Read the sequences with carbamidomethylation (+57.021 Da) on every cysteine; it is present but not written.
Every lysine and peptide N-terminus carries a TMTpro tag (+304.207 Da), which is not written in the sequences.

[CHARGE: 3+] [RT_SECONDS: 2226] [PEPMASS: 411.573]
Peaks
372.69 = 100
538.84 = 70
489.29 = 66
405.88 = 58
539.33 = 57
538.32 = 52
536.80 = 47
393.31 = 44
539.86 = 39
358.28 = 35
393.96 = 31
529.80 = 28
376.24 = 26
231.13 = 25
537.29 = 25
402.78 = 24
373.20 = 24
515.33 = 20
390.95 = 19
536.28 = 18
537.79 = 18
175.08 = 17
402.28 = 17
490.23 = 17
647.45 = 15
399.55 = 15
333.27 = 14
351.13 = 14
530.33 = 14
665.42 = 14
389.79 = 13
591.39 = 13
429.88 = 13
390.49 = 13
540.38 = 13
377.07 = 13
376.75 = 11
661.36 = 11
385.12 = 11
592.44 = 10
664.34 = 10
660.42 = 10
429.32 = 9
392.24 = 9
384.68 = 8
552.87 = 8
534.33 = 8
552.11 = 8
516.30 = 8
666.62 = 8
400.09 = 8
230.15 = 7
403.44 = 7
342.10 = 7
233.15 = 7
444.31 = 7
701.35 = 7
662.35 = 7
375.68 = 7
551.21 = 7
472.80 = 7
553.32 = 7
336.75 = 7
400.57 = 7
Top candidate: RAPDLSNR 0.95
Elemental formula: C45[13C]7H90N16[15N]2O16 | Theoretical neutral mass: 1231.6958 Da | Matched intensity: 32% | Cleavages seen: 6 of 7 | Organism: Streptomyces formicae | Measured neutral mass: 1231.697 Da | Order not fixed by the main ion series: P3-D4
Assigned peaks:
175.08	y1
376.24	y3
489.29	y4
701.35	y6
351.13	y6++
231.13	b1++
372.69	b4++
429.32	b5++
472.80	b6++
529.80	b7++
515.33	b2-NH3
405.88	parent-H2O+++
490.23	y4 13C
516.30	b2-NH3 13C

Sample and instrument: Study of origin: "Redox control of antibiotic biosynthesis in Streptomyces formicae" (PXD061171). The specimen is from Streptomyces formicae. Recorded for this sample: material: whole-cell biomass; medium: SFM agar; time: 5 days growth. Cleavage enzyme: trypsin. Fragmentation by CID; spectra measured on Orbitrap Eclipse. Low-resolution MS/MS; allow 0.5 m/z on fragment masses.